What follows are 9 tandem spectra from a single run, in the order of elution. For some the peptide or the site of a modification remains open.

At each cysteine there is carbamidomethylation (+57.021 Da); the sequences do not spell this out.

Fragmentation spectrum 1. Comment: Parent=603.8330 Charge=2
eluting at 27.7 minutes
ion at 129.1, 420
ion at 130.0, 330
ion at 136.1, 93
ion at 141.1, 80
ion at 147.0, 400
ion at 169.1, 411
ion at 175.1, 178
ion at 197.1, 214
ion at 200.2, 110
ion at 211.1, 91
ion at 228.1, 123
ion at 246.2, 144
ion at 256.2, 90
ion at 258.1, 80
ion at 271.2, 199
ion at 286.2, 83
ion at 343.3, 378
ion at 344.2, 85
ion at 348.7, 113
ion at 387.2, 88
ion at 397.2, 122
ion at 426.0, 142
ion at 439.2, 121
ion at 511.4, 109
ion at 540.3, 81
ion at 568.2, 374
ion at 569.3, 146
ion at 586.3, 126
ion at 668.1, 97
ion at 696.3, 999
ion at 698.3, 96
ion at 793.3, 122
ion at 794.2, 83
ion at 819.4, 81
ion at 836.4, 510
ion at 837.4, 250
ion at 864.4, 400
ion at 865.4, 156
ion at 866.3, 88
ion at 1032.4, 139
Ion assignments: 147.0 is y1 +K, 246.2 is y2 +V, 343.3 is y3 +P, 511.4 is y5 +PA, 256.2 is y5++, 271.2 is b2 +(carb)-AR, 439.2 is b4 +PA, 568.2 is b5 +E, 696.3 is b6 +Q, 348.7 is b6++, 793.3 is b7 +P, 864.4 is b8 +A, 129.1 is y1-H2O, 228.1 is y2-H2O, 397.2 is y4-NH3 or b7++, 569.3 is b5 M+1, 865.4 is b8 M+1
Top hit: (carb)-ARPAEQPAPVK (confidence 0.70); something unlisted (confidence 0.30)

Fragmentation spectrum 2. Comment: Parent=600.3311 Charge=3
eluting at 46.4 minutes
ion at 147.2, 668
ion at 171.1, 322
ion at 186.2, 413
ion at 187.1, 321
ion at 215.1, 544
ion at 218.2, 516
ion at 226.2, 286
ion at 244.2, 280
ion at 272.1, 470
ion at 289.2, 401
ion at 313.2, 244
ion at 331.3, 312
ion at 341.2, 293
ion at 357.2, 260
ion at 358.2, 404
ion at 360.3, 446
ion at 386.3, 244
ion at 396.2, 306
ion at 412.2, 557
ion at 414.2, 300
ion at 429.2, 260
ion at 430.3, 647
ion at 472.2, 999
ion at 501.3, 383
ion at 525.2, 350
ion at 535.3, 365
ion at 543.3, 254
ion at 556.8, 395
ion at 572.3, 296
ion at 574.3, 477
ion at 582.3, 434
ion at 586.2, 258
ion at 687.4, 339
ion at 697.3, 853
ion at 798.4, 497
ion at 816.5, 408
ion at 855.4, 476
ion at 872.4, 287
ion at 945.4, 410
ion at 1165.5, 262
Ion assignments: 147.2 is y1 +K, 218.2 is y2 +A, 289.2 is y3 +A, 360.3 is y4 +A, 574.3 is y6 +TI, 687.4 is y7 +I, 816.5 is y8 +E, 501.3 is y10++ +GK, 358.2 is b3 +(carb)-TGR, 472.2 is b4 +N, 697.3 is b6 +PQ, 798.4 is b7 +T, 855.4 is b8 +G, 556.8 is b10++ +KE, 341.2 is b3-NH3, 543.3 is y11-NH3++ or y11-H2O++
Top hit: (carb)-TGRNPQTGKEITIAAAK (confidence 0.90)
Formula: C75H131N25O26
Cleavages seen: 12 of 16
Protein's organism: Escherichia coli
Stretches of unproven order: T1-R3, P5-Q6, T12-I13

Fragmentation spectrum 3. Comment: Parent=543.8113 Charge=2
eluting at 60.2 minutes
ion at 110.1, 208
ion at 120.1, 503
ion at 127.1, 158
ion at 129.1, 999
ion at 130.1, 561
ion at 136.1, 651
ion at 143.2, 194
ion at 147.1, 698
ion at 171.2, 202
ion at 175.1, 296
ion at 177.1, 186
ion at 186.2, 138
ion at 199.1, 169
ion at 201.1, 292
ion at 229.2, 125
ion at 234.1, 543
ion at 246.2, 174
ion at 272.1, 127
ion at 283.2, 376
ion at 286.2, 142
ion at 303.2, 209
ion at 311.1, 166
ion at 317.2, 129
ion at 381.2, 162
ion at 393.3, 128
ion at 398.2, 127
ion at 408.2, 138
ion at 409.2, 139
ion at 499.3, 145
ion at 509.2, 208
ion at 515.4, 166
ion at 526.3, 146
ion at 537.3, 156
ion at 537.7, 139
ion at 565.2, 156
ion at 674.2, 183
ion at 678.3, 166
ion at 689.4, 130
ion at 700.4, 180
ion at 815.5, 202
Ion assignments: 147.1 is y1 +K, 246.2 is y2 +V, 317.2 is y3 +A, 515.4 is y5 +VV, 700.4 is y7 +GK, 815.5 is y8 +D, 408.2 is y8++, 272.1 is b2 +(carb)-DL, 129.1 is y1-H2O, 229.2 is y2-NH3, 398.2 is y4-H2O
Top hit: (carb)-DLDGKVVAVK (confidence 0.70); something unlisted (confidence 0.30)

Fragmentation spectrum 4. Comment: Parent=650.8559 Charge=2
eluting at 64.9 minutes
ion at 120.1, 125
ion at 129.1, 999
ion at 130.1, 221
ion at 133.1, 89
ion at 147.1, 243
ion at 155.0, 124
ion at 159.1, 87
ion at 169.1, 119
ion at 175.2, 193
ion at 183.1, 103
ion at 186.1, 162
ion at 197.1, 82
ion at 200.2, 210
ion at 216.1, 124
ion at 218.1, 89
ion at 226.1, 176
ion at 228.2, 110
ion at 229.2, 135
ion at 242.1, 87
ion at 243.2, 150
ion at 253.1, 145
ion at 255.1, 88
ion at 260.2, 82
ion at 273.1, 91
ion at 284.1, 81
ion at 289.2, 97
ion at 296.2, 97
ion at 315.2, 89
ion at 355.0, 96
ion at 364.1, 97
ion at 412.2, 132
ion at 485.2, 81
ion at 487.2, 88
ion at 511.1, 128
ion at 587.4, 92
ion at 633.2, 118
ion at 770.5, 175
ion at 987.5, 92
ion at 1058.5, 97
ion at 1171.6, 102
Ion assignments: 147.1 is y1 +K, 260.2 is y2 +L, 487.2 is y4 +QV, 770.5 is y7 +PVS, 987.5 is y9 +GC, 1058.5 is y10 +A, 243.2 is b2 +(carb)-AK, 129.1 is y1-H2O, 242.1 is y2-H2O, 226.1 is b2-NH3, 296.2 is b3-H2O
Top hit: (carb)-AKAGCPVSQVLK (confidence 0.85); something unlisted (confidence 0.15)
Formula: C55H97N17O17S
Cleavages seen: 6 of 11
Protein's organism: Escherichia coli
Stretches of unproven order: A1-K2, G4-C5, P6-S8, Q9-V10

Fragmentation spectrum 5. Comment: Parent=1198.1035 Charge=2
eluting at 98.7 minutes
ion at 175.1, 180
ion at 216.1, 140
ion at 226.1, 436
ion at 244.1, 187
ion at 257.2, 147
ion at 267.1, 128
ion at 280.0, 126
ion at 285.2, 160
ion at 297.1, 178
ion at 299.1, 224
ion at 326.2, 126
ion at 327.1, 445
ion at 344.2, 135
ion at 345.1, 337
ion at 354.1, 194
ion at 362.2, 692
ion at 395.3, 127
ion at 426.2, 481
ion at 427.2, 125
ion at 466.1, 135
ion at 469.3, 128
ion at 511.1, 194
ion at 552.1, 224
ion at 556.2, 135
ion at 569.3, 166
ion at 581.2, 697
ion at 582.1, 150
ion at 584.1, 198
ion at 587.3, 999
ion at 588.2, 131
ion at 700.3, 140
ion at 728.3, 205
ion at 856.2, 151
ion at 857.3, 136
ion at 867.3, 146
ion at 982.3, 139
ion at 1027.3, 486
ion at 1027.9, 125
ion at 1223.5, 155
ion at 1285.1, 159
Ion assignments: 362.2 is y4, 587.3 is y6 +PQ, 244.1 is b2 +(fo)-SQ, 345.1 is b3 +T, 581.2 is b5 +VH, 728.3 is b6 +F, 1027.3 is b9 +QGN, 1223.5 is b11 +PV, 344.2 is y4-H2O, 569.3 is y6-H2O, 226.1 is b2-H2O, 327.1 is b3-H2O, 426.2 is b4-H2O, 216.1 is a2, 700.3 is y7 or a6, 582.1 is b5 M+1, 588.2 is y6 M+1
Top hit: (fo)-SQTVHFQGNPVTVANSIPQAGSK (confidence 0.40); something unlisted (confidence 0.60)

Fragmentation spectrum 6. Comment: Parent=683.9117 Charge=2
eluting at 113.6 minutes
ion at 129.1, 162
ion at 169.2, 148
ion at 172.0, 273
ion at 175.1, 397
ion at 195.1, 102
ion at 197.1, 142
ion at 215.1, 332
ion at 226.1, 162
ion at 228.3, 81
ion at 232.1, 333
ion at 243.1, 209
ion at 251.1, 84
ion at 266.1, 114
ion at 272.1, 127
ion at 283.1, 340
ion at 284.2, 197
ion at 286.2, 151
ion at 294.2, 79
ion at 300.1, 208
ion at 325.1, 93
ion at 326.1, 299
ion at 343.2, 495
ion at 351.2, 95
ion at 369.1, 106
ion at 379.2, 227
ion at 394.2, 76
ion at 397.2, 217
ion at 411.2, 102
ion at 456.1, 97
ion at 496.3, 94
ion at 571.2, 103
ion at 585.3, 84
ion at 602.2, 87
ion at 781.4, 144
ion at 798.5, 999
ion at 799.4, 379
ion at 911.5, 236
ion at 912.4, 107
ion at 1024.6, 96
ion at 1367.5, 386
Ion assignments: 175.1 is y1 +R, 351.2 is y6++, 798.5 is y7 +P, 911.5 is y8 +L, 1024.6 is y9 +L, 215.1 is b2 +(carb)-GN, 343.2 is b3 +Q, 456.1 is b4 +L, 286.2 is y2-NH3, 585.3 is y5-NH3, 781.4 is y7-NH3, 197.1 is b2-H2O, 325.1 is b3-H2O, 326.1 is b3-NH3, 799.4 is y7 M+1, 912.4 is y8 M+1
Top hit: (carb)-GNQLLPVSLVKR (confidence 0.70); something unlisted (confidence 0.30)

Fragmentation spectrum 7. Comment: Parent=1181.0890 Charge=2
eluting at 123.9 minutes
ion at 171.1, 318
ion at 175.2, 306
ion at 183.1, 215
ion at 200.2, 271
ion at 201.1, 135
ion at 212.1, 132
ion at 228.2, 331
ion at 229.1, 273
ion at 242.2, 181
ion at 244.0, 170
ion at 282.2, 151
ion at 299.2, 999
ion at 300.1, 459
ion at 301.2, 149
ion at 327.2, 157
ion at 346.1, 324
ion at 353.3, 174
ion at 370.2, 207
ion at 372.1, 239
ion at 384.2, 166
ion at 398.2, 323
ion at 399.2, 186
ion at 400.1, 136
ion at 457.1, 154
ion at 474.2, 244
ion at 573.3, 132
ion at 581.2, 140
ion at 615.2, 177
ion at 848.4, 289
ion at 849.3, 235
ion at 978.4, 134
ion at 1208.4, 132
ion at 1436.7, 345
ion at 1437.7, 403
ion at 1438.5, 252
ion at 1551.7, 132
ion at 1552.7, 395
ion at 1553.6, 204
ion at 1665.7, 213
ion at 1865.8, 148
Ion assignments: 175.2 is y1 +R, 346.1 is y3 +GN, 474.2 is y4 +Q, 573.3 is y5 +V, 848.4 is y8 +GAF, 1436.7 is y14, 1551.7 is y15 +N(deam), 171.1 is b2 +GI, 299.2 is b3 +Q, 398.2 is b4 +V, 282.2 is b3-NH3, 1552.7 is b16-H2O, 370.2 is a4, 1553.6 is b16-H2O M+1
Top hit: GIQVVEAIN(deam)GATTEEGAFVQGNR (confidence 0.55); something unlisted (confidence 0.45)

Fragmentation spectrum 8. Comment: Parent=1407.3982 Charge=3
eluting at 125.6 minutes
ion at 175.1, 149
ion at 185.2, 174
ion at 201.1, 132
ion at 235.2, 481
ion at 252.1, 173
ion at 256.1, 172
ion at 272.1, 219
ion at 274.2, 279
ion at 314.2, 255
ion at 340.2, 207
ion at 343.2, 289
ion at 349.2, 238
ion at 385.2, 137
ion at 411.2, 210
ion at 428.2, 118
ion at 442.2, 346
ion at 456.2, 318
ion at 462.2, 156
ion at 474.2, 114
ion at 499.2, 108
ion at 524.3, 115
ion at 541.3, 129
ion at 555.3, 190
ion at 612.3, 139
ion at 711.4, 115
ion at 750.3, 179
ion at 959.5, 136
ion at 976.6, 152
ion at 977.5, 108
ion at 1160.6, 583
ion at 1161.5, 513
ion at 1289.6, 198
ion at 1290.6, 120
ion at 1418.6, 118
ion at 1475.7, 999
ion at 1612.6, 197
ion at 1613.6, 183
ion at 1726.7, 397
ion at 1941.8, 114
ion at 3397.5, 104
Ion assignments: 175.1 is y1 +R, 274.2 is y2 +V, 474.2 is y4 +AE, 750.3 is y6 +LY, 976.6 is y8 +PE, 1160.6 is y10 +PS, 1289.6 is y11 +E, 1418.6 is y12 +E, 1475.7 is y13 +G, 1612.6 is y14 +H, 1726.7 is y15 +N, 185.2 is b2 +IA, 314.2 is b3 +E, 385.2 is b4 +A, 456.2 is b5 +A, 555.3 is b6 +V, 711.4 is b8 +VG, 256.1 is y2-H2O, 959.5 is y8-NH3, 428.2 is a5, 977.5 is y8 M+1, 1161.5 is y10 M+1, 1290.6 is y11 M+1, 1613.6 is y14 M+1
Top hit: IAEAAVVGIPHNIKGQAIYAYVTLNHGEEPSPELYAEVR selected as M+1 (confidence 0.80); IAEAAVVGIPHNIKGQAIYAYVTLN(deam)HGEEPSPELYAEVR (confidence 0.05); something unlisted (confidence 0.15)
Protein's organism: Escherichia coli

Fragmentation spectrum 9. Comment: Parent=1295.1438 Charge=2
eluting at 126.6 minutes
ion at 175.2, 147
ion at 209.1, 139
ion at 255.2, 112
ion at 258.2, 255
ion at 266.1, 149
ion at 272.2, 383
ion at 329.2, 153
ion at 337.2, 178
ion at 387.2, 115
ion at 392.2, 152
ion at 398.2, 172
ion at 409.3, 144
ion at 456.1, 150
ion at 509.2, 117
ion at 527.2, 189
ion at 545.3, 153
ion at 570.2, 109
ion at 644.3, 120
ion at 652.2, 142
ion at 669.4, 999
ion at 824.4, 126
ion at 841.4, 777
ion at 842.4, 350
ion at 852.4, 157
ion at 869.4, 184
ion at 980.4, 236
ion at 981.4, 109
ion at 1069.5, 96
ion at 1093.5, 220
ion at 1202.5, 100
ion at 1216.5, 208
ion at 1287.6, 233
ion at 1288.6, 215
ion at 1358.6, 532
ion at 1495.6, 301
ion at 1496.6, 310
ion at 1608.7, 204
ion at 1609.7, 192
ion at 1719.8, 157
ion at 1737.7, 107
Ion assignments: 175.2 is y1 +R, 272.2 is y2 +P, 409.3 is y3 +H, 669.4 is y5 +FL, 841.4 is y7 +GD, 1069.5 is y9 +LD, 1216.5 is y10 +F, 1287.6 is y11 +A, 1358.6 is y12 +A, 1495.6 is y13 +H, 1608.7 is y14 +L, 1737.7 is y15 +Q(deam), 869.4 is y15++, 258.2 is b3 +SAV, 329.2 is b4 +A, 545.3 is b6 +SE, 644.3 is b7 +V, 852.4 is b9 +AH, 255.2 is y2-NH3, 392.2 is y3-NH3, 1719.8 is y15-H2O, 398.2 is b5-H2O, 527.2 is b6-H2O, 652.2 is y5-NH3 or b13++, 824.4 is a9 or y7-NH3, 842.4 is y7 M+1, 1288.6 is y11 M+1, 1496.6 is y13 M+1, 1609.7 is y14 M+1
Top hit: SAVASEVAHQ(deam)LHAAFLDGDFLHPR (confidence 0.65); SAVASEVAHQLHAAFLDGDFLHPR selected as M+1 (confidence 0.05); something unlisted (confidence 0.30)

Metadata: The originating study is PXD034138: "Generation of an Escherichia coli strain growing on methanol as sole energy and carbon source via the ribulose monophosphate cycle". Species sampled: Escherichia coli. The sample: material: cells. Enzyme: trypsin. Data were collected on Orbitrap Fusion Lumos. Fragment m/z values are accurate only to about 0.5.